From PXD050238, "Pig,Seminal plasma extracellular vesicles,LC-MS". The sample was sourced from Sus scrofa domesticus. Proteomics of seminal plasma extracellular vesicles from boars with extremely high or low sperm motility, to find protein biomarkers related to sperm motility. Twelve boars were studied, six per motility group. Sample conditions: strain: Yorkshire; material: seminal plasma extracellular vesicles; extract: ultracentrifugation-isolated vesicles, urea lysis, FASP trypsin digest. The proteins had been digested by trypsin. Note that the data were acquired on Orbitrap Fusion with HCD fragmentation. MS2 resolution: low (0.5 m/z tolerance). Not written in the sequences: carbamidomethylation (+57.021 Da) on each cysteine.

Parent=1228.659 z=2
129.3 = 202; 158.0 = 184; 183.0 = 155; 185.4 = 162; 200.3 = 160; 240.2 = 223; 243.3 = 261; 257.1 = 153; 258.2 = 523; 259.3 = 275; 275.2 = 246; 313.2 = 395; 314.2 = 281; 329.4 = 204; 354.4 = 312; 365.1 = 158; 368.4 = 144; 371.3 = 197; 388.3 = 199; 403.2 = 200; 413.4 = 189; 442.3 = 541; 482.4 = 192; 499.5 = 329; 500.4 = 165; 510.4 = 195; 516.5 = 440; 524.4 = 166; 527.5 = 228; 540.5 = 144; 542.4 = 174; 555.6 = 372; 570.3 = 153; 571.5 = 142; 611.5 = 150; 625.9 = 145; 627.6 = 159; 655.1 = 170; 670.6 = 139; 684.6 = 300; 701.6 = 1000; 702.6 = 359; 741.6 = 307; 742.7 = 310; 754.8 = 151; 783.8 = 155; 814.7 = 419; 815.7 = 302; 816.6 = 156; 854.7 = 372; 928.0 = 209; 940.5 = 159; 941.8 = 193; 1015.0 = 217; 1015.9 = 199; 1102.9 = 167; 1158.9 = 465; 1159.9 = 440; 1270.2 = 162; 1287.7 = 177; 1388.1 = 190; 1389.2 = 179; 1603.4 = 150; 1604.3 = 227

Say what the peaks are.
185.4 b(2)
275.2 y(2)
313.2 b(3)
442.3 b(4)
499.5 y(4)-17
516.5 y(4)
527.5 a(5)
555.6 b(5)
627.6 y(5)-17
684.6 b(6)
701.6 y(6)
702.6 y(6) 13C
741.6 b(7)
814.7 y(7)
854.7 b(8)
941.8 b(9)
1158.9 y(11)
1388.1 y(13)
1389.2 y(13) 13C

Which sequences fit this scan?
LAQELEGLSQTQGSSLLGQQLQK
Confidence in the match: very strong, 99%
Alternative assignments: -

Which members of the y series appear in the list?
y2, y4, y6, y7, y11 and y13.

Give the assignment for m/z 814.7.
The peak at m/z 814.7 belongs to y(7), i.e. the last 7 residues (LGQQLQK), charge 1+.

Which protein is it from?
Prominin 2 (A0A8D1F4C8), residues 639 to 661; number of other genes with the same peptide: 26.

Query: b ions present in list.
b2, b3, b4, b5, b6, b7, b8 and b9.